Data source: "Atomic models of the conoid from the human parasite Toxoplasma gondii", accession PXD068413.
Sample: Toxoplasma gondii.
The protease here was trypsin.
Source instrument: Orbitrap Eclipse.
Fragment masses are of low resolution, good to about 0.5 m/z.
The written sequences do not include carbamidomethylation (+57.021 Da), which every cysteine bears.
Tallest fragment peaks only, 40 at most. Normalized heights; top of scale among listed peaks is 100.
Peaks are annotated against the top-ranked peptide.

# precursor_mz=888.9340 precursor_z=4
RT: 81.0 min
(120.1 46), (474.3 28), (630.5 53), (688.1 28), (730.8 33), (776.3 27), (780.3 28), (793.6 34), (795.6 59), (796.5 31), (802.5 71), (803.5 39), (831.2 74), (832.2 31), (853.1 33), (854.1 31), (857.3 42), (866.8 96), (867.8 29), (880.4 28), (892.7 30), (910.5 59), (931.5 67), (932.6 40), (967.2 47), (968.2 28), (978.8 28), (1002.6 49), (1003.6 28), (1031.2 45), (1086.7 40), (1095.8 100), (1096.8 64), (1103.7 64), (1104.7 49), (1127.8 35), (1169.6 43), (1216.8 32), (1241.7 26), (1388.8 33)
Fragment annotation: y3 at 474.3; y5 at 630.5; y7 at 802.5; y8 at 931.5; y9 at 1002.6; y10 at 1103.7; b16++ at 795.6; b17++ at 831.2; b18++ at 866.8; b20++ at 967.2; b21++ at 1031.2; b21+++ at 688.1; b22++ at 1095.8; b22+++ at 730.8; y11 or b24-H2O++ at 1216.8; immonium F at 120.1; y7 13C at 803.5; y8 13C at 932.6; y9 13C at 1003.6; y10 13C at 1104.7
Possible identities: {"AAAVVLSHTHPAGDFDAASNQEFLTAEGDGVWLR": "90%"}
Modifications: none
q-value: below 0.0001
Protein: Clu domain-containing protein (TGME49_240380, S8F7I2)
Species: Toxoplasma gondii
Precursor neutral mass: 3551.707 Da
Order taken from the database: A1-D16, S19-N20, F23-L24, G28-D29, G30-V31, W32-R34